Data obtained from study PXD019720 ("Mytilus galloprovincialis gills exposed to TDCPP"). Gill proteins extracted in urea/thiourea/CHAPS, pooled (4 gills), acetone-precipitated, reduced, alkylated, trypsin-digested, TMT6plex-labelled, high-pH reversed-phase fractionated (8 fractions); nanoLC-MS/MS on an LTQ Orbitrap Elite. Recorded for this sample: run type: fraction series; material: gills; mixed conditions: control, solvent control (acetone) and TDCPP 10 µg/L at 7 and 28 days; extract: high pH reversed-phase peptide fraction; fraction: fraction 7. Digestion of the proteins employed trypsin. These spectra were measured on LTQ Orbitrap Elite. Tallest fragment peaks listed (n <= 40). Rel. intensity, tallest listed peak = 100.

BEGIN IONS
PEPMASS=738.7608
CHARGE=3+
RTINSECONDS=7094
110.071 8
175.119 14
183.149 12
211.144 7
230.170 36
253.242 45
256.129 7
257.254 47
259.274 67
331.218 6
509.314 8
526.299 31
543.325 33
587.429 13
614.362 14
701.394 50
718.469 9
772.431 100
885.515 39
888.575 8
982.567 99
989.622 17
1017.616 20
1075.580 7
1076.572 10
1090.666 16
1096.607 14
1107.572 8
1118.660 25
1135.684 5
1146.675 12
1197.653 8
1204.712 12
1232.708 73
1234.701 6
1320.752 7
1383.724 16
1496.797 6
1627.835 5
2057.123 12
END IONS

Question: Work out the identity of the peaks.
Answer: 175.119 -> y1 +R; 543.325 -> y5; 614.362 -> y6 +A; 701.394 -> y7 +S; 772.431 -> y8 +A; 885.515 -> y9 +L; 982.567 -> y10 +P; 1096.607 -> y11 +N; 1197.653 -> y12 +T; 509.314 -> b7^2; 1232.708 -> b9 +TN; 526.299 -> y5-NH3; 183.149 -> PL-CO internal; 211.144 -> PL internal; 256.129 -> SAP internal; 230.170 -> tag ion

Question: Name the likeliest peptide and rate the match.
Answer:
#1 TFVNVVK(+229.16)TNPLASAPGTIR, probability 90%

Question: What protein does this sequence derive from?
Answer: Nucleoside diphosphate kinase (MGAL_10B040864, A0A8B6EKU7), residues 101 to 119.

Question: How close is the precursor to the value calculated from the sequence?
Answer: Compared with the calculated m/z (738.7651), the error amounts to -5.8 ppm.

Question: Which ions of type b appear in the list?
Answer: b7 and b9.